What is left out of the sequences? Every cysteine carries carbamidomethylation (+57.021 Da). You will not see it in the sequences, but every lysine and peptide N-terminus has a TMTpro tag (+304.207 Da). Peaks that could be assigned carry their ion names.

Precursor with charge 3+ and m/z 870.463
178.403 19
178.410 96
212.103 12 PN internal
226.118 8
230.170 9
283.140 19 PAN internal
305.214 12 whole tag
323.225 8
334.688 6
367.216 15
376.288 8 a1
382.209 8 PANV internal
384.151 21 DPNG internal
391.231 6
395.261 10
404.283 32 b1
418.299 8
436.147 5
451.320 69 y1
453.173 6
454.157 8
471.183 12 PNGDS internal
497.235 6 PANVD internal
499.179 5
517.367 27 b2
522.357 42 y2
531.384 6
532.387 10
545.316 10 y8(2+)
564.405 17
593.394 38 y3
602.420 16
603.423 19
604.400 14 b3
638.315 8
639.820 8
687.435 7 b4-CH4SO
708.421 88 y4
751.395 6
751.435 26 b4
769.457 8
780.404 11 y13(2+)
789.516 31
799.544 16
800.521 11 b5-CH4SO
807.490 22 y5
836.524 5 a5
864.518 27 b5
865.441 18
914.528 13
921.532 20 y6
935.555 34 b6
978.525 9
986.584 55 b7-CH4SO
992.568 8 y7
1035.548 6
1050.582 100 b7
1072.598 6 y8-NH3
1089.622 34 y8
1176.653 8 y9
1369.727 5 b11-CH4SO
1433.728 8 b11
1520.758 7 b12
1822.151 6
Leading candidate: VISM(+15.99)LADPNGDSPANVDAAK (confident, 99%)
Taxon: Homo sapiens
Peptide ends: one end was not made by the enzyme
Order taken from the database: P8-D11

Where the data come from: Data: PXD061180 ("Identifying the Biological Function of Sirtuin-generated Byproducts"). Organism(s): Homo sapiens. The sample: strain: HCT116; material: cell lysate; extract: soluble fraction after 48-58 °C heat gradient; multiplexed treatments: water control, O-acetyl-ADP-ribose, ADP-ribose, nicotinamide, NAD, AMP (1 mM each). The protease used was trypsin. Instrument = Orbitrap Fusion Lumos; fragmentation = HCD.